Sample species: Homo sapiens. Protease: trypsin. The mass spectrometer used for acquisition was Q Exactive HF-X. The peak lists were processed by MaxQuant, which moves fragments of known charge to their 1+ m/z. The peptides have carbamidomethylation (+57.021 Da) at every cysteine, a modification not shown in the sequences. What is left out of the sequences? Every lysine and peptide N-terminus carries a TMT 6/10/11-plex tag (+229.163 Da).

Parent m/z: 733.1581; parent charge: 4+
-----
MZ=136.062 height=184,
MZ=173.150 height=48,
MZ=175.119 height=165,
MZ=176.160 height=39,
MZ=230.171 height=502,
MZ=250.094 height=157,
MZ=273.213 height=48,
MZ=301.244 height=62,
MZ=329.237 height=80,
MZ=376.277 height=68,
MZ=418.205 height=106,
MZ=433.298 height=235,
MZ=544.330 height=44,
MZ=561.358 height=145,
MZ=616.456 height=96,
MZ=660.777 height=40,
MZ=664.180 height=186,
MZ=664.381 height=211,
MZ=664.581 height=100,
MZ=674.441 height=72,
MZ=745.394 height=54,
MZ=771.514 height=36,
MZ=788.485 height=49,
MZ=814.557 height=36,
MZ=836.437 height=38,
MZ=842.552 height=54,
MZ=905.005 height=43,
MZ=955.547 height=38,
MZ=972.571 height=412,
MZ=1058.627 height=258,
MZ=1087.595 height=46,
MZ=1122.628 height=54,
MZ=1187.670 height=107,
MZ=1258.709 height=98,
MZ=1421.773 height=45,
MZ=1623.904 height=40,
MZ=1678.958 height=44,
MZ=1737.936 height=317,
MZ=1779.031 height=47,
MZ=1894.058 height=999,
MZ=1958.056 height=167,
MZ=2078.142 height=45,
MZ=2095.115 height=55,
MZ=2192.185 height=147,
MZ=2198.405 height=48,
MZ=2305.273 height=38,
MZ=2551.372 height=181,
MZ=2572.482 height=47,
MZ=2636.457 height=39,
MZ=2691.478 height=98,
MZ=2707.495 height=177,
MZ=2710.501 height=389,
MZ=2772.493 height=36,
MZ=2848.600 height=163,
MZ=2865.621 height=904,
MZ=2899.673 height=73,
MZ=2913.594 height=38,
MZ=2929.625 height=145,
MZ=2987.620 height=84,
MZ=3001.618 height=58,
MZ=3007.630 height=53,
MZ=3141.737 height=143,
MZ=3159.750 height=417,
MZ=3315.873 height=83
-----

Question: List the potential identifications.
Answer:
* M(+15.99)KTATDEAYKDPSNLQGK (high, 99%)

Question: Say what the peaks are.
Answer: 230.171 [intact tag] | 376.277 [y1] | 433.298 [y2] | 544.330 [y3-NH3] | 561.358 [y3] | 674.441 [y4] | 771.514 [b3-CH4SO] | 788.485 [y5] | 842.552 [b4-CH4SO] | 955.547 [y7-NH3] | 972.571 [y7] | 1058.627 [b6-CH4SO] | 1087.595 [y8] | 1122.628 [b6] | 1187.670 [b7-CH4SO] | 1258.709 [b8-CH4SO] | 1421.773 [b9-CH4SO] | 1678.958 [y11] | 1779.031 [b10-CH4SO] | 1894.058 [b11-CH4SO] | 1958.056 [b11] | 2078.142 [b13-CH4SO] | 2095.115 [y15] | 2192.185 [b14-CH4SO] | 2305.273 [b15-CH4SO] | 2929.625 [precursor]